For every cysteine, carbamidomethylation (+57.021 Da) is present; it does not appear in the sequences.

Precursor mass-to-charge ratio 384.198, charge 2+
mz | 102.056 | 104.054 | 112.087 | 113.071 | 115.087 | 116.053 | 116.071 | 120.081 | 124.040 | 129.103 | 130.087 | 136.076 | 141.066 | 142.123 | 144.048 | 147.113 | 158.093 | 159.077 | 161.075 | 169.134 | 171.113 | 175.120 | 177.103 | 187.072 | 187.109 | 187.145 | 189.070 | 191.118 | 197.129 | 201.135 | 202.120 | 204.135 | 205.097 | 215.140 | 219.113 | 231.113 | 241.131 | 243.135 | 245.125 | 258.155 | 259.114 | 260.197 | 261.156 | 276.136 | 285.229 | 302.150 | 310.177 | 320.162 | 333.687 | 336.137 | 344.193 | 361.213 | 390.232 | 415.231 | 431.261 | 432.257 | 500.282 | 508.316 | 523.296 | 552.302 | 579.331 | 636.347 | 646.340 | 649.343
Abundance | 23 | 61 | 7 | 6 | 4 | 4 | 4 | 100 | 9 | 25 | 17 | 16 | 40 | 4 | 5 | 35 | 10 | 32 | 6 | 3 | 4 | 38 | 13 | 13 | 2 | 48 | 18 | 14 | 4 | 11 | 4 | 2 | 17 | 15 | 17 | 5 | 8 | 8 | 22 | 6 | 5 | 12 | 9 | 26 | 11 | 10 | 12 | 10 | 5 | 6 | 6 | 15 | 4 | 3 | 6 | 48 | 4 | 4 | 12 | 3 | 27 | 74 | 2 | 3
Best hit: MGFAVSR
Confidence: high, 99%
Chemical formula: C33H54N10O9S | Calculated mass: 766.3796 Da | Matched intensity: 52% | Backbone bonds with an ion: 4 of 6 | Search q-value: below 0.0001 | Order not fixed by the main ion series: A4-S6
Fragment assignments:
- y1, 175.120
- y4, 432.257
- y5, 579.331
- y6, 636.347
- b2, 189.070
- b3, 336.137
- y1-NH3, 158.093
- y2-NH3, 245.125
- y3-NH3, 344.193
- y4-NH3, 415.231
- a2, 161.075
- internal AV, 171.113
- internal GF-CO, 177.103
- internal VS, 187.109
- internal FA-CO, 191.118
- internal GF, 205.097
- internal FA, 219.113
- internal GFA, 276.136
- immonium M, 104.054
- immonium R-NH3, 112.087
- immonium F, 120.081

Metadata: Conditions of this sample: material: cell pellet. Enzymatic digestion was performed using trypsin. Analysis was carried out on Q Exactive.